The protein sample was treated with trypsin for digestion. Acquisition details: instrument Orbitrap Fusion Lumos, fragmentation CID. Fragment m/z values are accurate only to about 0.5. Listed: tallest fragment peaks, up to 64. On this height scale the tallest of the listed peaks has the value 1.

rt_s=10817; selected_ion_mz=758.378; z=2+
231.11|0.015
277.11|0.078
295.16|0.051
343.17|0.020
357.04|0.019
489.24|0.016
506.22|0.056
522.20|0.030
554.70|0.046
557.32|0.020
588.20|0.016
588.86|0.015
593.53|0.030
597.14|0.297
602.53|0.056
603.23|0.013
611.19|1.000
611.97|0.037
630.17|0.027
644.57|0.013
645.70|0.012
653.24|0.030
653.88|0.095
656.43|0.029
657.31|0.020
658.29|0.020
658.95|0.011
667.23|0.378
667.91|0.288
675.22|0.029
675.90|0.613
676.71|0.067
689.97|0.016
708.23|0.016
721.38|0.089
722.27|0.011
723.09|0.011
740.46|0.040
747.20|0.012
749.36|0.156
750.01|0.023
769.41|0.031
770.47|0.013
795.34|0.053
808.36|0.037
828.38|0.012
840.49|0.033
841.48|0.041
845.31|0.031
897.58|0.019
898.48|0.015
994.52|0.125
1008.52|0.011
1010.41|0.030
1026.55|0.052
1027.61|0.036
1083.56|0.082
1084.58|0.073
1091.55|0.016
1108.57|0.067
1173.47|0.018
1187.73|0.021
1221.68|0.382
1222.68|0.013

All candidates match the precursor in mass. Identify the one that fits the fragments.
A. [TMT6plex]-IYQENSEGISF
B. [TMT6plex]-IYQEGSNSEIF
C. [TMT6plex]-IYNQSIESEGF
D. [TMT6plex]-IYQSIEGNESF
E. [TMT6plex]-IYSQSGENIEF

Answer: E ([TMT6plex]-IYSQSGENIEF).

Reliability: secure, 99%
Peaks accounted for: 277.11 y(2)-18, 295.16 y(2), 506.22 b(2), 522.20 y(4), 721.38 b(4), 722.27 b(4) isotope, 749.36 parent-18^2+, 795.34 y(7), 808.36 b(5), 994.52 b(7), 1010.41 y(9), 1108.57 b(8), 1221.68 b(9), 1222.68 b(9) isotope